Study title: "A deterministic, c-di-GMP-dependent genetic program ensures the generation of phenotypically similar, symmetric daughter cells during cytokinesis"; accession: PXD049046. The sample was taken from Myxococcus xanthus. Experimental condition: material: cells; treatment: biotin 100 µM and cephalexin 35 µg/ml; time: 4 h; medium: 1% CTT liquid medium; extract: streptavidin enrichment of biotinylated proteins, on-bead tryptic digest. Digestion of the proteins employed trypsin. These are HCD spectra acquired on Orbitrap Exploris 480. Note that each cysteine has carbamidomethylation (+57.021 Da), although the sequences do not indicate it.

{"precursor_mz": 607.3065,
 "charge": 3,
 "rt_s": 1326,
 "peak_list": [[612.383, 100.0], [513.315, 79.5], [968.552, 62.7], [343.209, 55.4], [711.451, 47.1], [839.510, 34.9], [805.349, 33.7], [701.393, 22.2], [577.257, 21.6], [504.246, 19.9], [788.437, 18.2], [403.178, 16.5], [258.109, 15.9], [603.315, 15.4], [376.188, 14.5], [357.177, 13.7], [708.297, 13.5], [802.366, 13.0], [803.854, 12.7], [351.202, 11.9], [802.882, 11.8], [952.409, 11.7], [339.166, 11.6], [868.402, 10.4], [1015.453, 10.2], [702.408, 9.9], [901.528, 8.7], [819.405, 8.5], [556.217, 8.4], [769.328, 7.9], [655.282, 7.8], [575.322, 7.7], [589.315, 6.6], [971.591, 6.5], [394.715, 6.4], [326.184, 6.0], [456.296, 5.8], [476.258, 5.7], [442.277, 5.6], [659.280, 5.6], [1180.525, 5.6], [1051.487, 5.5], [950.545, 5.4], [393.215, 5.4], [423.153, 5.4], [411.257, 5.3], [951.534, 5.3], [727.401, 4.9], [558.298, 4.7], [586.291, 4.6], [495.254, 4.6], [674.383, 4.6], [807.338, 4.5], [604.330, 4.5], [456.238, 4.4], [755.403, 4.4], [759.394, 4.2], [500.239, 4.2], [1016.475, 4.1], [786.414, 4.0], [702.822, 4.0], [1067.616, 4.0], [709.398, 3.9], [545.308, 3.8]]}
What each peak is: {"701.393": "y6+", "788.437": "y7+", "351.202": "y6++", "1015.453": "b9-NH3+", "394.715": "y7++", "604.330": "y5+", "786.414": "y14++", "1067.616": "y10-H2O+"}
Peptide: M(+15.99)TWDNAALLSPETAKR - 0.90
Modified residues: oxidation on M1
Formula: C78H126N22O26S
Calculated monoisotopic mass: 1818.8934 Da
Share of listed intensity explained: 9%
Cleavages seen: 4 of 15
Protein match: Molybdopterin oxidoreductase (BHS09_30415, A0AAE6G4P6)
Protein's organism: Myxococcus xanthus
Measured neutral mass: 1818.898 Da
Order taken from the database: M1-T2, W3-L9, E12-R16
Probably mixed in: FVEQVVGIPAR, charge 2, m/z 607.85; its peaks: y3+ 343.209, b3+ 376.188, y4+ 456.296, b4+ 504.246, y5+ 513.315, b5+ 603.315, y6+ 612.383, y7+ 711.451, y8+ 839.510, y9+ 968.552